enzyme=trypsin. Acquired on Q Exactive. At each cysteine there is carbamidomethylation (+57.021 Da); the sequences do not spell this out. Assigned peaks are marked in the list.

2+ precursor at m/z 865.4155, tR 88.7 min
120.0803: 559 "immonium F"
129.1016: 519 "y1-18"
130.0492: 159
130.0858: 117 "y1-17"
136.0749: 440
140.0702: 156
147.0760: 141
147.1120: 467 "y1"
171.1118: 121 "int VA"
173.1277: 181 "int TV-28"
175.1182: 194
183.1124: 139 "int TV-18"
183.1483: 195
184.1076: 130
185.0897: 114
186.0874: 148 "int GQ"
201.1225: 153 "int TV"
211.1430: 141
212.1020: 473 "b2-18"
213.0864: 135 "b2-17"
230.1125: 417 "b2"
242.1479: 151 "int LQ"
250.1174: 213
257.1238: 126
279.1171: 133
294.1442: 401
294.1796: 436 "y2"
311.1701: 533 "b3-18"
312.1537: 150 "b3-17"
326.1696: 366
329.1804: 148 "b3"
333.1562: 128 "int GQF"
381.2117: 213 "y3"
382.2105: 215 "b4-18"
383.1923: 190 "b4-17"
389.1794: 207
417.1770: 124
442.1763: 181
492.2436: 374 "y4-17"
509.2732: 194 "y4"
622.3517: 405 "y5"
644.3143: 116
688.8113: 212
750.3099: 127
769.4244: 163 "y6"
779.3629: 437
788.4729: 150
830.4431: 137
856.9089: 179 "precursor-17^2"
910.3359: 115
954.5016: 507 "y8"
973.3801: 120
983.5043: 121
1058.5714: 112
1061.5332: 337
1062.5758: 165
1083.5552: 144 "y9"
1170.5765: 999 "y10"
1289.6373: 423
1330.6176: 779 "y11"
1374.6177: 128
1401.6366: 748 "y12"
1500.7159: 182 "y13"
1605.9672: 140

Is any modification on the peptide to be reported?
No modification to report.

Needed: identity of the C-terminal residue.
Lysine [K].

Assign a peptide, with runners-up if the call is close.
QTVACSEGQFLQSFK
Confidence: very strong

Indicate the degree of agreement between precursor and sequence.
+1.3 ppm, based on a calculated m/z of 865.4143.

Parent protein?
Uncharacterized protein (MEDL_11697, A0A8S3QJH0), residues 154 to 168.

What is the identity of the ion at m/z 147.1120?
The peak at m/z 147.1120 is assigned to y1, which represents the last residue (K), charge 1+.

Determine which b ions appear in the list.
b2 and b3.